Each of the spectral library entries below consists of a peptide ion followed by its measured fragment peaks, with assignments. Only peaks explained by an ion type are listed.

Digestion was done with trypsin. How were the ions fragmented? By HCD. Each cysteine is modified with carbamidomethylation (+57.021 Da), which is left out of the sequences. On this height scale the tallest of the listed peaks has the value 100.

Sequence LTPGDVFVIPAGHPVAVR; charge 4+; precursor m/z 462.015
141.10 14.66 internal-PA-28
155.08 7.94 internal-PG
167.09 28.08 internal-GH-28
169.10 10.12 internal-PA
175.12 24.37 y1
187.14 20.01 a2
195.09 16.92 internal-GH
197.13 8.06 b2-18
215.14 10.62 b2
219.15 13.76 internal-VF-28
226.12 9.11 internal-PAG
247.14 15.09 internal-VF
266.12 9.81 internal-AGH
268.17 13.02 internal-PVA
270.11 69.38 internal-PGD
271.18 6.96 y5^2
339.71 7.46 y6^2
345.22 9.99 y3
363.18 18.69 internal-PAGH
369.18 21.79 internal-PGDV
403.73 10.45 y8^2
444.29 8.52 y4
452.26 28.27 y9^2
516.24 16.10 internal-PGDVF
524.32 7.07 y5-17
541.35 100.00 y5
735.43 14.79 y7
806.46 13.15 y8
903.51 18.25 y9
Confidence: confident

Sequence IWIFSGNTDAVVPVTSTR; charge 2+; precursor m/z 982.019
158.09 9.59 y1-17
159.09 32.74 W immonium
169.13 12.77 internal-VP-28
175.12 36.47 y1
197.13 19.32 internal-VP
198.09 9.89 internal-NT-18
201.12 10.16 internal-VT
216.10 14.72 internal-NT
233.16 11.96 internal-IF-28
261.16 9.15 internal-IF
272.17 58.15 a2
300.17 100.00 b2
464.25 8.59 y4
643.34 13.64 y6-17
660.37 65.04 y6
759.44 20.06 y7
858.50 11.28 y8
929.54 34.16 y9
1044.57 11.31 y10
1145.61 10.55 y11
1316.68 17.42 y13
1403.70 17.03 y14
1550.78 20.85 y15
Confidence: confident

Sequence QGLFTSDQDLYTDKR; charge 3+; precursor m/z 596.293
136.08 49.15 Y immonium
158.09 9.74 a2
168.08 22.07 b2-18
169.06 7.15 b2-17
175.12 51.27 y1
186.09 12.41 b2
203.07 8.49 internal-SD
221.13 8.45 internal-FT-28
231.11 6.16 internal-FT-18
244.09 13.39 internal-DQ
249.12 7.78 internal-FT
265.12 13.96 internal-YT
281.16 9.30 b3-18
282.14 8.23 b3-17
286.19 5.89 y2-17
299.17 8.90 b3
303.21 100.00 y2
418.24 6.01 y3
428.23 6.60 b4-18
519.29 18.84 y4
682.35 29.08 y5
731.33 7.57 b7-18
795.44 15.16 y6
910.46 14.43 y7
974.43 7.75 b9-18
1021.50 5.73 y8-17
Confidence: confident